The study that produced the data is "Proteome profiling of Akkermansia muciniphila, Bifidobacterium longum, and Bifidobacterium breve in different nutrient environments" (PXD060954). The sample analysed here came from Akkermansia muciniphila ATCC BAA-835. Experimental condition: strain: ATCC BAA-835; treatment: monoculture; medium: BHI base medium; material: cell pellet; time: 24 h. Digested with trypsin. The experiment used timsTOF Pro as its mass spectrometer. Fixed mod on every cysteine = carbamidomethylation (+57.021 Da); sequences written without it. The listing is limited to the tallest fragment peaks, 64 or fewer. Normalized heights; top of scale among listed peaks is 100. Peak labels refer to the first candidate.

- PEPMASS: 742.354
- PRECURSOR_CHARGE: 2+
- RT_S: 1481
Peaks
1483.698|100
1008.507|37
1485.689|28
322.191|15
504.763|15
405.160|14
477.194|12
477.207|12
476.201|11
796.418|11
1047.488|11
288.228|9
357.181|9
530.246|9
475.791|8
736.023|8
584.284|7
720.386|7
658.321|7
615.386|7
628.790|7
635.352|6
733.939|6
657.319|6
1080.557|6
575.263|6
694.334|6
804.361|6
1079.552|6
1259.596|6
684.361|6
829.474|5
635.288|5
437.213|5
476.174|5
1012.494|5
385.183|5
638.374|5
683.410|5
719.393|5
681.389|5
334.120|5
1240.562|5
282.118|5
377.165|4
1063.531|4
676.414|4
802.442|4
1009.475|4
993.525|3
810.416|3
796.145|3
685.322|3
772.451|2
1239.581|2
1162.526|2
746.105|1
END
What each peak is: y2 = 322.191; a3 = 377.165; b3 = 405.160; y3 = 437.213; b4 = 476.201; y8²⁺ = 504.763; y4 = 584.284; y11-NH3²⁺ = 685.322; y8 = 1008.507; b9 = 1047.488; y9 = 1079.552; y9+i = 1080.557; b10 = 1162.526; y10 = 1239.581; p = 1483.698
Matches: {"PFCAPDLVFDFR": "50%", "PFCAPDIVFDFR": "50%"}
Leucine and isoleucine cannot be told apart here.
Neutral mass: 1482.693 Da